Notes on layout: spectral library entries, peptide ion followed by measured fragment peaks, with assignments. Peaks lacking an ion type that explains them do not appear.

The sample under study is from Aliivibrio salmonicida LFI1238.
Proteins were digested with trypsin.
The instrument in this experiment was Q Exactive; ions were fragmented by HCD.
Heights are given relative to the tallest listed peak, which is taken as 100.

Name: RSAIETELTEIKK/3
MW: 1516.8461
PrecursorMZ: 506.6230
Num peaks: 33
129.1023 100 y1-H2O
130.0863 19 y1-NH3
147.1127 26 y1
159.0764 8 int(SA)
187.1440 11 int(LT-CO)
197.1283 12 int(LT-H2O)
203.1025 15 int(ET-CO)
213.0868 15 int(ET-H2O)
215.1388 11 int(LT)
231.0974 34 int(ET)
242.1859 17 int(IK)
275.2075 27 y2
287.1824 7 a3
315.1773 32 b3
320.6740 11 b6-H2O²⁺
326.1709 13 int(IET-H2O)
344.1814 14 int(IET)
385.1955 9 b7-H2O²⁺
388.2914 15 y3
400.2662 19 a4
428.2612 59 b4
517.3345 13 y4
529.3093 14 a5
557.3038 60 b5
618.3817 41 y5
640.3406 26 b6-H2O
658.3508 22 b6
731.4650 29 y6
759.3986 11 a7
769.3840 7 b7-H2O
787.3937 42 b7
860.5078 9 y7
961.5553 7 y8
Probability correct: 99%

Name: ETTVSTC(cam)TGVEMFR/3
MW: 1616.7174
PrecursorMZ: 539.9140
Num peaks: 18
120.0810 61 immonium F
133.0431 29 immonium C(cam)
158.0925 12 y1-NH3
175.1190 57 y1
203.1027 13 a2
213.0869 18 b2-H2O
231.0977 11 b2
305.1609 17 y2-NH3
314.1345 21 b3-H2O
322.1873 25 y2
413.2027 22 b4-H2O
453.2277 45 y3
500.2366 11 b5-H2O
564.2606 12 y4-H2O
582.2704 100 y4
681.3384 28 y5
738.3596 70 y6
839.4088 50 y7
Probability correct: 99%

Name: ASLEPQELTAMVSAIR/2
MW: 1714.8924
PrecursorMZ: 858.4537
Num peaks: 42
141.0659 4 b2-H2O
159.0765 8 b2
173.1286 7 int(SL-CO)
175.1190 16 y1
187.1442 7 int(LT-CO)
197.1285 14 int(LT-H2O)
198.1237 10 int(PQ-CO)
201.1234 10 int(SL)
215.1390 8 int(LT)
225.1235 7 int(LE-H2O)
226.1185 52 int(PQ)
243.1340 22 int(LE)
254.1498 69 b3-H2O
258.1085 13 int(QE)
272.1604 16 b3
288.2032 4 y2
330.1658 9 int(SLE)
337.1505 10 int(EPQ-H2O)
353.1821 5 int(QEL-H2O)
355.1611 39 int(EPQ)
359.2403 6 y3
371.1923 7 int(QEL)
373.2079 9 a4
383.1921 7 b4-H2O
401.2026 10 b4
446.2720 20 y4
468.2455 14 int(LEPQ)
545.3408 16 y5
600.8246 6 y11-H2O²⁺
649.3499 5 y12-H2O²⁺
649.8448 12 y12-NH3²⁺
658.3555 41 y12²⁺
676.3806 20 y6
747.4178 32 y7
848.4653 60 y8
961.5500 40 y9
1072.5819 5 y10-H2O
1090.5924 46 y10
1201.6282 6 y11-NH3
1218.6506 10 y11
1315.7048 100 y12
1444.7469 4 y13
Probability correct: 99%

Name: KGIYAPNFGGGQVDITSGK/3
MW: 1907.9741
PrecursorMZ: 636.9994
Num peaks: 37
136.0756 29 immonium Y
143.1178 45 int(GI-CO)
147.1127 26 y1
169.0971 8 b2-NH3
171.1127 16 int(GI)
186.0872 26 int(GQ)
186.1237 14 b2
187.1440 9 int(IT-CO)
201.1232 17 int(DI-CO)
204.1342 29 y2
212.1028 35 int(PN)
215.1389 9 int(IT)
229.1183 9 int(DI)
243.1086 15 int(GGQ)
291.1660 54 y3
299.2073 12 b3
300.1299 8 int(GGGQ)
334.1756 10 int(GIY)
359.1710 10 int(PNF)
392.2135 74 y4
415.2239 12 y8-H2O²⁺
462.2709 21 b4
505.2961 29 y5
533.3080 97 b5
620.3245 84 y6
719.3923 64 y7
727.3745 15 b7-NH3
744.4032 100 b7
830.4260 10 y8-NH3
847.4495 13 y8
891.4728 12 b8
904.4724 17 y9
948.4925 8 b9
961.4949 28 y10
1018.5155 36 y11
1165.5900 8 y12
1190.5980 10 b12
Probability correct: 99%